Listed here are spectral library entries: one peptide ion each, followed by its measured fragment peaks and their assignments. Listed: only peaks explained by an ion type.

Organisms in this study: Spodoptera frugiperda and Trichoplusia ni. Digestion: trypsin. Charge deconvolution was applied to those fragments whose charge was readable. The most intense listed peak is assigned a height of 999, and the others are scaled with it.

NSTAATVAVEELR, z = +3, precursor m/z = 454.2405
175.119; 177 <y1>
202.085; 167 <b2>
271.177; 78 <y2-NH3>
285.119; 71 <b3-H2O>
288.203; 318 <y2>
356.157; 93 <b4-H2O>
417.247; 274 <y3>
445.207; 61 <b5>
528.239; 188 <b6-H2O>
546.290; 999 <y4>
627.311; 141 <b7-H2O>
645.358; 833 <y5>
716.395; 944 <y6>
815.464; 114 <y7>
916.514; 76 <y8>
P(correct): 99%

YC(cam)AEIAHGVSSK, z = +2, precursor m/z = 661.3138
129.103; 31 <y1-H2O>
130.087; 20 <y1-NH3>
133.043; 24 <imm. C(cam)>
136.076; 361 <imm. Y>
147.113; 45 <y1>
204.080; 39 <int(C(cam)A-CO)>
232.076; 52 <int(C(cam)A)>
234.145; 56 <y2>
266.126; 18 <int(AHG)>
294.157; 22 <int(HGV)>
296.106; 118 <a2>
314.172; 19 <int(AEI)>
321.178; 130 <y3>
324.102; 304 <b2>
361.119; 110 <int(C(cam)AE)>
365.194; 26 <int(AHGV)>
395.139; 120 <b3>
420.246; 28 <y4>
474.203; 27 <int(C(cam)AEI)>
477.269; 267 <y5>
496.187; 32 <a4>
524.182; 111 <b4>
570.778; 29 <y11-H2O^2>
596.317; 33 <y6-H2O>
614.327; 294 <y6>
667.354; 30 <y7-H2O>
685.364; 406 <y7>
798.449; 309 <y8>
817.371; 25 <a7>
845.366; 39 <b7>
902.385; 50 <b8>
909.480; 77 <y9-H2O>
927.491; 340 <y9>
973.456; 22 <a9>
980.518; 85 <y10-H2O>
998.529; 999 <y10>
1001.453; 59 <b9>
1088.479; 17 <b10>
1140.548; 33 <y11-H2O>
1141.538; 45 <y11-NH3>
1158.559; 463 <y11>
1321.618; 289 <parent>
P(correct): 99%

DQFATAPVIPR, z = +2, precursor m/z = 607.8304
120.081; 56 <imm. F>
175.118; 50 <y1>
197.129; 33 <int(PV)>
216.096; 40 <a2>
226.082; 41 <b2-H2O>
227.066; 152 <b2-NH3>
244.093; 890 <b2>
255.145; 64 <y2-NH3>
272.172; 262 <y2>
291.192; 49 <y5^2>
341.182; 38 <int(ATAP)>
374.132; 48 <b3-NH3>
385.258; 43 <y3>
391.161; 174 <b3>
462.199; 47 <b4>
581.377; 805 <y5>
652.415; 372 <y6>
753.462; 927 <y7>
806.490; 51 <y8-H2O>
824.498; 875 <y8>
971.570; 999 <y9>
P(correct): 99%

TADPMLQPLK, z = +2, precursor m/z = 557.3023
129.102; 117 <y1-H2O>
130.086; 19 <y1-NH3>
145.097; 415 <a2>
147.113; 126 <y1>
173.093; 274 <b2>
183.151; 28 <int(PL-CO)>
185.093; 27 <int(DP-CO)>
211.144; 33 <int(PL)>
213.087; 27 <int(DP)>
229.101; 41 <int(PM)>
260.195; 39 <y2>
288.119; 178 <b3>
357.249; 313 <y3>
457.210; 32 <int(DPML)>
467.299; 40 <y4-H2O>
468.282; 47 <y4-NH3>
470.245; 109 <int(PMLQ)>
598.393; 104 <y5>
729.431; 114 <y6>
826.487; 999 <y7>
941.513; 374 <y8>
P(correct): 99%